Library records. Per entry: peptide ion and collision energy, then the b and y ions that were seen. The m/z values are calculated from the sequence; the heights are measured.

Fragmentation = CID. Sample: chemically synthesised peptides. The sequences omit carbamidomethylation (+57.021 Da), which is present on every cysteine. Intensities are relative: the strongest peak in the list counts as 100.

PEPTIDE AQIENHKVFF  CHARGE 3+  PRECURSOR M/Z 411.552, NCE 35
166.086; 5% = y1,
200.103; 10% = b2,
313.155; 2% = y2,
313.187; 2% = b3,
339.192; 1% = y5(2+),
347.169; 1% = b6(2+),
396.214; 4% = y6(2+),
442.230; 1% = b4,
460.735; 8% = y7(2+),
460.751; 8% = b8(2+),
517.277; 100% = y8(2+),
534.285; 7% = b9(2+),
540.318; 1% = y4,
556.273; 1% = b5,
581.306; 3% = y9(2+),
677.377; 1% = y5,
693.331; 1% = b6,
791.420; 1% = y6,
821.426; 1% = b7,
920.462; 1% = y7,
920.495; 1% = b8

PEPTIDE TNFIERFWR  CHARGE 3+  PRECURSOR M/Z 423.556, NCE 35
175.119; 1% = y1,
181.103; 1% = y2(2+),
216.098; 10% = b2,
254.637; 1% = y3(2+),
332.688; 3% = y4(2+),
361.198; 1% = y2,
363.166; 2% = b3,
381.201; 1% = b6(2+),
397.209; 29% = y5(2+),
453.751; 10% = y6(2+),
454.735; 9% = b7(2+),
476.250; 1% = b4,
508.267; 1% = y3,
527.285; 100% = y7(2+),
547.775; 1% = b8(2+),
584.307; 6% = y8(2+),
605.293; 1% = b5,
761.394; 1% = b6

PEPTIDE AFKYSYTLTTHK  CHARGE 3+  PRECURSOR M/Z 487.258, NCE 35
142.589; 1% = y2(2+),
147.113; 3% = y1,
174.108; 1% = b3(2+),
193.113; 1% = y3(2+),
219.113; 10% = b2,
243.637; 6% = y4(2+),
255.639; 1% = b4(2+),
284.172; 12% = y2,
299.155; 1% = b5(2+),
300.179; 18% = y5(2+),
347.208; 5% = b3,
350.703; 20% = y6(2+),
380.687; 3% = b6(2+),
385.219; 21% = y3,
431.211; 16% = b7(2+),
432.235; 6% = y7(2+),
475.751; 57% = y8(2+),
486.267; 1% = y4,
510.271; 3% = b4,
538.277; 4% = b9(2+),
557.282; 37% = y9(2+),
597.303; 10% = b5,
599.351; 61% = y5,
621.330; 100% = y10(2+),
657.330; 18% = b11(2+),
694.864; 9% = y11(2+),
700.399; 26% = y6,
760.366; 21% = b6,
861.414; 23% = b7,
863.462; 5% = y7,
950.494; 2% = y8,
974.498; 3% = b8,
1075.546; 1% = b9,
1113.557; 2% = y9,
1176.594; 1% = b10

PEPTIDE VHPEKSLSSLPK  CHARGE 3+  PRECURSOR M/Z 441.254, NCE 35
147.113; 1% = y1,
179.128; 1% = y3(2+),
232.119; 1% = b4(2+),
237.135; 27% = b2,
244.166; 1% = y2,
266.160; 1% = y5(2+),
296.166; 1% = b5(2+),
322.703; 1% = y6(2+),
339.682; 1% = b6(2+),
357.250; 2% = y3,
366.219; 1% = y7(2+),
396.224; 1% = b7(2+),
430.266; 1% = y8(2+),
444.282; 1% = y4,
463.230; 1% = b4,
483.256; 1% = b9(2+),
494.787; 1% = y9(2+),
531.314; 4% = y5,
539.798; 1% = b10(2+),
543.314; 100% = y10(2+),
588.325; 3% = b11(2+),
591.325; 2% = b5,
611.843; 1% = y11(2+),
644.398; 1% = y6,
678.357; 1% = b6,
731.430; 1% = y7,
791.441; 1% = b7,
859.525; 1% = y8,
878.473; 1% = b8,
988.567; 1% = y9,
1078.589; 1% = b10

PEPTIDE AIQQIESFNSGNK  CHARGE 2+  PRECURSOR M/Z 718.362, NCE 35
261.156; 1% = y2,
313.187; 8% = b3,
318.177; 5% = y3,
405.209; 12% = y4,
441.246; 14% = b4,
498.243; 1% = y9(2+),
519.252; 22% = y5,
554.330; 48% = b5,
562.273; 1% = y10(2+),
626.302; 47% = y11(2+),
666.321; 21% = y6,
682.844; 3% = y12(2+),
683.372; 36% = b6,
753.353; 56% = y7,
770.404; 12% = b7,
882.395; 100% = y8,
917.473; 12% = b8,
995.479; 26% = y9,
1031.516; 12% = b9,
1118.548; 8% = b10,
1123.538; 26% = y10,
1175.569; 2% = b11,
1251.596; 5% = y11,
1289.612; 6% = b12

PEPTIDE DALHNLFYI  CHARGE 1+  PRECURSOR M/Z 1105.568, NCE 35
437.214; 10% = b4,
442.234; 1% = y3,
551.257; 14% = b5,
555.318; 1% = y4,
664.341; 51% = b6,
806.420; 9% = y6,
811.410; 88% = b7,
919.504; 5% = y7,
974.473; 100% = b8,
990.541; 3% = y8

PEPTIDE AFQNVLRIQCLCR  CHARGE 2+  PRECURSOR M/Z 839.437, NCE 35
335.150; 15% = y2,
347.171; 10% = b3,
415.238; 5% = b7(2+),
425.207; 2% = y6(2+),
448.234; 20% = y3,
461.214; 21% = b4,
503.258; 6% = y7(2+),
535.809; 3% = b9(2+),
559.800; 11% = y8(2+),
560.283; 41% = b5,
608.264; 54% = y4,
609.334; 28% = y9(2+),
615.824; 9% = b10(2+),
666.355; 22% = y10(2+),
672.366; 5% = b11(2+),
673.367; 11% = b6,
730.385; 16% = y11(2+),
736.323; 91% = y5,
752.382; 7% = b12(2+),
803.919; 12% = y12(2+),
829.468; 87% = b7,
849.407; 100% = y6,
942.552; 39% = b8,
1005.508; 7% = y7,
1070.611; 91% = b9,
1118.592; 6% = y8,
1217.661; 1% = y9,
1230.641; 29% = b10,
1331.703; 1% = y10,
1343.725; 49% = b11,
1459.762; 5% = y11,
1503.756; 49% = b12

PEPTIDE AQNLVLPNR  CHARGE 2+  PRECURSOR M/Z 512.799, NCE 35
175.119; 1% = y1,
200.103; 18% = b2,
250.153; 1% = y4(2+),
289.162; 1% = y2,
314.146; 13% = b3,
356.229; 1% = y6(2+),
386.215; 86% = y3,
413.251; 3% = y7(2+),
427.230; 48% = b4,
477.280; 2% = y8(2+),
499.299; 100% = y4,
526.298; 36% = b5,
598.367; 90% = y5,
639.382; 47% = b6,
711.451; 14% = y6,
736.435; 1% = b7,
825.494; 46% = y7,
850.478; 1% = b8,
953.553; 1% = y8

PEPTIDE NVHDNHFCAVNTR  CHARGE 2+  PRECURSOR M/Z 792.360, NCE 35
276.167; 5% = y2,
351.178; 4% = b3,
359.157; 1% = b6(2+),
390.210; 7% = y3,
466.204; 14% = b4,
489.278; 8% = y4,
512.706; 2% = b8(2+),
548.225; 1% = b9(2+),
559.762; 3% = y9(2+),
560.315; 12% = y5,
580.247; 6% = b5,
617.275; 10% = y10(2+),
685.805; 100% = y11(2+),
705.304; 3% = b12(2+),
717.306; 12% = b6,
720.346; 24% = y6,
735.339; 16% = y12(2+),
864.375; 13% = b7,
867.414; 20% = y7,
1004.473; 23% = y8,
1024.405; 3% = b8,
1095.443; 1% = b9,
1118.516; 36% = y9,
1194.511; 14% = b10,
1233.543; 33% = y10,
1308.554; 1% = b11,
1370.602; 5% = y11,
1409.602; 2% = b12

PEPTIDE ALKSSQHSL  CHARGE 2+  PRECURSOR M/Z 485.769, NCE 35
185.128; 6% = b2,
219.134; 6% = y2,
244.147; 2% = b5(2+),
308.177; 1% = b6(2+),
313.223; 4% = b3,
356.193; 15% = y3,
376.706; 31% = b7(2+),
393.709; 58% = y7(2+),
400.255; 8% = b4,
420.222; 100% = b8(2+),
450.251; 18% = y8(2+),
571.283; 10% = y5,
615.346; 15% = b6,
658.315; 53% = y6,
752.405; 19% = b7,
786.410; 25% = y7

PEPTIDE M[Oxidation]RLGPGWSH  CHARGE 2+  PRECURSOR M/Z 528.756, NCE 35
156.077; 48% = y1,
243.109; 52% = y2,
286.155; 1% = b5(2+),
292.135; 1% = y5(2+),
304.144; 8% = b2,
377.188; 2% = y7(2+),
407.705; 7% = b7(2+),
417.228; 14% = b3,
429.188; 13% = y3,
451.221; 24% = b8(2+),
455.238; 18% = y8(2+),
474.249; 30% = b4,
486.210; 10% = y4,
571.302; 4% = b5,
583.262; 20% = y5,
628.324; 12% = b6,
640.284; 22% = y6,
753.368; 15% = y7,
814.403; 83% = b7,
901.435; 100% = b8,
909.469; 1% = y8